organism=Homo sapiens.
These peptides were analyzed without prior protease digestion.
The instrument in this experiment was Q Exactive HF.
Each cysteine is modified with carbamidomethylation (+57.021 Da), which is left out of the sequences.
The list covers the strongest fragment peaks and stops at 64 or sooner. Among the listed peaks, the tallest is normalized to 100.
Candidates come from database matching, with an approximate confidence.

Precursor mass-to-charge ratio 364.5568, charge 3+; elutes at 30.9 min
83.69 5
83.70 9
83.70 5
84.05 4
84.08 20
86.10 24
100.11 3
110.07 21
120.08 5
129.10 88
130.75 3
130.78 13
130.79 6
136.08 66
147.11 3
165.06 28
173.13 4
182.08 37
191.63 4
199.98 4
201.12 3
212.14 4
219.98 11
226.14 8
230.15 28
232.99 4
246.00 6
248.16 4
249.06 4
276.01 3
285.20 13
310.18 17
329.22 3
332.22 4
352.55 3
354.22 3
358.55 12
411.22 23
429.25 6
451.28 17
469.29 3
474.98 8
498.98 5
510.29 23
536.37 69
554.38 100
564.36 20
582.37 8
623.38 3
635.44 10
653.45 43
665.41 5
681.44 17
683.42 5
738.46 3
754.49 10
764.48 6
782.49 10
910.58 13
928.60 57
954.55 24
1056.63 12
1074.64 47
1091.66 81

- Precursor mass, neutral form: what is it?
  It is 1090.649 Da, since (m/z − 1.00728) × 3 gives that value.

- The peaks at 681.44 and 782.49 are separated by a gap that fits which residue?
  For a gap of 101.05, the match is threonine (T), with residue mass 101.05.

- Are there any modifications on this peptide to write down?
  None to report.

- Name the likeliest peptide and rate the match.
  RKPSIVTKY, 0.99

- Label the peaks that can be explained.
  84.08,immonium K-NH3
86.10,immonium L/I
136.08,immonium Y
182.08,y1+
191.63,b3++
226.14,b4-H2O++
285.20,b2+
310.18,y2+
329.22,internal-VTK
332.22,b6-H2O++
358.55,parent-H2O+++
411.22,y3+
451.28,b4-H2O+
469.29,b4+
510.29,y4+
554.38,a5+
564.36,b5-H2O+
582.37,b5+
623.38,y5+
653.45,a6+
681.44,b6+
754.49,a7+
764.48,b7-H2O+
782.49,b7+
910.58,b8+
1091.66,parent+

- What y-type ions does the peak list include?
  y1, y2, y3, y4 and y5.

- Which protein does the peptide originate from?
  Transcriptional regulator ATRX (ATRX, P46100), residues 81 to 89.

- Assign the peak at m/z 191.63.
  Identity of m/z 191.63: b3++ - the first 3 residues (RKP), charge 2+.